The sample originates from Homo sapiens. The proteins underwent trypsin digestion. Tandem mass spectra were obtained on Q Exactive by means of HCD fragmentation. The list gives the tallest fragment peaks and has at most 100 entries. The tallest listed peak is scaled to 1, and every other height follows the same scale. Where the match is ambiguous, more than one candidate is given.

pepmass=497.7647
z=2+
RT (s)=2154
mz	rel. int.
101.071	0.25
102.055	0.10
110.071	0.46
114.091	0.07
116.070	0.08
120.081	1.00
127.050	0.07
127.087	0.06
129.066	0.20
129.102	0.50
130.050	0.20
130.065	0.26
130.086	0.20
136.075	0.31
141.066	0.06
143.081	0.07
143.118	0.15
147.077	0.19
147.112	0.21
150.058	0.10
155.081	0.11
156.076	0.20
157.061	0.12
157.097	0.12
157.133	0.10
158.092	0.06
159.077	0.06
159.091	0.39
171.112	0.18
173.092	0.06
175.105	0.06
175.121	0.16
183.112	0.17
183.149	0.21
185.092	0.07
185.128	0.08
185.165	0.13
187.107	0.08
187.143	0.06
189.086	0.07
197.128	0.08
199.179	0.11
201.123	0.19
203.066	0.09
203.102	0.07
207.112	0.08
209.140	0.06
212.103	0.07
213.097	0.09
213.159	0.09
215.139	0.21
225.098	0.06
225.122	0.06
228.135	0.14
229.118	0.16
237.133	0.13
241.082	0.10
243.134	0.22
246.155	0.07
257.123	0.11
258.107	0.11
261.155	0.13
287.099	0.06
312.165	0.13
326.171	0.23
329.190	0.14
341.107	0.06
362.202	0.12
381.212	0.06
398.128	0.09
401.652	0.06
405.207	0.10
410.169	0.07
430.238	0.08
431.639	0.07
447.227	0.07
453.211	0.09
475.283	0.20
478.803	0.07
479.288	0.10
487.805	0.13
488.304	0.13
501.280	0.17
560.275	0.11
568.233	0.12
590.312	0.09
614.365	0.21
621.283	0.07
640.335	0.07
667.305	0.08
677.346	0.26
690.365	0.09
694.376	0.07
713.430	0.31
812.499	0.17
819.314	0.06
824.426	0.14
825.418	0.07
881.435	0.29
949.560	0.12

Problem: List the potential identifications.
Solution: LGFSDLTNK (99%)

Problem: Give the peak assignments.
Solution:
imm. F: 120.081
y1-H2O: 129.102
y1-NH3: 130.086
a2: 143.118
y1: 147.112
b2: 171.112
y2: 261.155
y3: 362.202
b4: 405.207
y4: 475.283
y5: 590.312
y6: 677.346
y8: 881.435

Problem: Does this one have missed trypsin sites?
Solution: No.

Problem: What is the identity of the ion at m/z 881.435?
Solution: m/z 881.435 is identified as y8, representing the last 8 residues (GFSDLTNK), charge 1+.

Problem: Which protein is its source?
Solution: FACT complex subunit SPT16 (SUPT16H, Q9Y5B9), residues 381 to 389.